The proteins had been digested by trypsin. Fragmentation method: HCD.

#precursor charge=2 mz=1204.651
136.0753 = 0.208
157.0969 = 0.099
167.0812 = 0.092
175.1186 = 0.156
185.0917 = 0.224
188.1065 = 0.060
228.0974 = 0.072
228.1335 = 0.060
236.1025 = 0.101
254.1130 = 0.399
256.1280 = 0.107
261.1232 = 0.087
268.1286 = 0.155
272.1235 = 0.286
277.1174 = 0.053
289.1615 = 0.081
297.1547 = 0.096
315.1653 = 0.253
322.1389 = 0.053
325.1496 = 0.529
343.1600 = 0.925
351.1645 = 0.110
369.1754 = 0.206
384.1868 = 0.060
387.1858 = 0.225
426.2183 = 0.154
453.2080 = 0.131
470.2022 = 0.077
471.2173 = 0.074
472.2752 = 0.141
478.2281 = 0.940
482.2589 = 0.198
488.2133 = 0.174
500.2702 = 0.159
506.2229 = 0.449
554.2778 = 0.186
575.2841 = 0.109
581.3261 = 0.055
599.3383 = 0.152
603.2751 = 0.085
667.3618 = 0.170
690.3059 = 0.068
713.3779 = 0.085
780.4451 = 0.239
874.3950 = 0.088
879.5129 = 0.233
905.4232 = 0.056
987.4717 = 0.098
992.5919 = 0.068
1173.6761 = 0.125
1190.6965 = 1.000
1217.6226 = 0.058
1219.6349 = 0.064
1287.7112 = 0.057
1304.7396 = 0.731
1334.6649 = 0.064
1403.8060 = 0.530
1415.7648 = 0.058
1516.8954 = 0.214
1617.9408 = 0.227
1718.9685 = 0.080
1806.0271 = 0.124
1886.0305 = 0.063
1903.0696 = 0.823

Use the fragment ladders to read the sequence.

Precursor: m/z 1204.651; charge: 2+; neutral mass: 2407.287 Da.

From the C-terminus, the y series, with water plus one proton (19.018) as its origin:
y1 175.1186: +156.1008 = R
y2 289.1615: +114.0429 = N
y3 426.2183: +137.0568 = H
y4 554.2778: +128.0595 = Q
y5 667.3618: +113.0840 = L/I
y6 780.4451: +113.0833 = L/I
y7 879.5129: +99.0678 = V
y8 992.5919: +113.0790 = L/I
y10 1190.6965: +198.1046 = a gap that could be P + T
y11 1304.7396: +114.0431 = N
y12 1403.8060: +99.0664 = V
y13 1516.8954: +113.0894 = L/I
y14 1617.9408: +101.0454 = T
y16 1806.0271: +188.0863 = a gap that could be S + T
y17 1903.0696: +97.0425 = P
Gap from the last y ion to MH+: 505.23 = unidentified residues

b-ion series, N-terminus onward, starting at 1.007 (a proton):
b2 185.0917: +184.0844 = a gap that could be P + S
b3 272.1235: +87.0318 = S
b4 343.1600: +71.0365 = A
b5 506.2229: +163.0629 = Y
b6 603.2751: +97.0522 = P
b7 690.3059: +87.0308 = S

b 690.3059 plus y 1617.9408 differs from the neutral mass plus two protons by 101.06 = T

These steps get as far as [184.0844 Da]SAYPSTTLVN[198.1046 Da]LVLLQHNR, leaving the gaps open. Each L may be isoleucine.

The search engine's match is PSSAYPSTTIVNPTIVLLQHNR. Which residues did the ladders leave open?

184.0844 Da is PS, whose residues add up to 184.085.
198.1046 Da is PT, whose residues add up to 198.100.
Peptide mass: 2407.286 Da (calculated).

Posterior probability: 0.99
Identified fragments: {"136.0753": "imm Y", "157.0969": "a2", "167.0812": "b2-H2O", "175.1186": "y1", "185.0917": "b2", "254.1130": "b3-H2O", "261.1232": "int(YP)", "272.1235": "b3", "289.1615": "y2", "315.1653": "a4", "322.1389": "int(SAY)", "325.1496": "b4-H2O", "343.1600": "b4", "387.1858": "int(PSTT)", "426.2183": "y3", "478.2281": "a5", "488.2133": "b5-H2O", "500.2702": "int(PSTTI)", "506.2229": "b5", "554.2778": "y4", "575.2841": "a6", "599.3383": "int(PSTTIV)", "603.2751": "b6", "667.3618": "y5", "690.3059": "b7", "780.4451": "y6", "874.3950": "b9-H2O", "879.5129": "y7", "987.4717": "b10-H2O", "992.5919": "y8", "1173.6761": "y10-NH3", "1190.6965": "y10", "1287.7112": "y11-NH3", "1304.7396": "y11", "1403.8060": "y12", "1516.8954": "y13", "1617.9408": "y14", "1806.0271": "y16", "1886.0305": "y17-NH3", "1903.0696": "y17"}